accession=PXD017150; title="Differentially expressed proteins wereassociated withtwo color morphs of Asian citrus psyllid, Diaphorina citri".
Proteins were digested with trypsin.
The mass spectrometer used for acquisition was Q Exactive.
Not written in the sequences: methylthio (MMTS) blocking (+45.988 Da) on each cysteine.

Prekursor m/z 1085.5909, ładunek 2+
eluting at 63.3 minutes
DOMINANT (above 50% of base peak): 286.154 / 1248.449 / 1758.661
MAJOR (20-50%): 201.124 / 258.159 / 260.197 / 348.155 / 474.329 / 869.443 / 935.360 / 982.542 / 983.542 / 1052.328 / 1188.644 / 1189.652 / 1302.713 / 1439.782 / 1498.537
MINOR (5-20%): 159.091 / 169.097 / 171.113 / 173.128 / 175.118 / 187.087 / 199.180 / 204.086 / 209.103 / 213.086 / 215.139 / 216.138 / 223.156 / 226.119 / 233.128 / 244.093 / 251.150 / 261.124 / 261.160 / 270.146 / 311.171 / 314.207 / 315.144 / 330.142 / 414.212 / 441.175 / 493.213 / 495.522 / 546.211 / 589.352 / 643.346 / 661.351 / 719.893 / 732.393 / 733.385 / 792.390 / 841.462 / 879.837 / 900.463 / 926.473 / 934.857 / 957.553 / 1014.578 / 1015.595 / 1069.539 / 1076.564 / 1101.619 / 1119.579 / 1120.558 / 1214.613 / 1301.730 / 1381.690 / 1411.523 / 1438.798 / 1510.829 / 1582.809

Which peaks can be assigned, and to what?
260.197 (y(2)), 474.329 (y(4)), 589.352 (y(5)), 957.553 (y(9)), 1014.578 (y(10)), 1101.619 (y(11)), 1188.644 (y(12)), 1301.730 (y(13)), 1438.798 (y(14)), 719.893 (y(14)++), 201.124 (b(2)), 314.207 (b(3)), 661.351 (b(6)), 732.393 (b(7)), 869.443 (b(8)), 982.542 (b(9)), 1381.690 (b(14)), 643.346 (b(6)-H2O), 173.128 (a(2)), 226.119 (int GPA), 270.146 (int PAT), 330.142 (int FEA-H2O), 348.155 (int FEA), 983.542 (b(9) 13C), 1189.652 (y(12) 13C)

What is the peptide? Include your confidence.
1. SLIFEAAHISSGPATVDTLIK (high)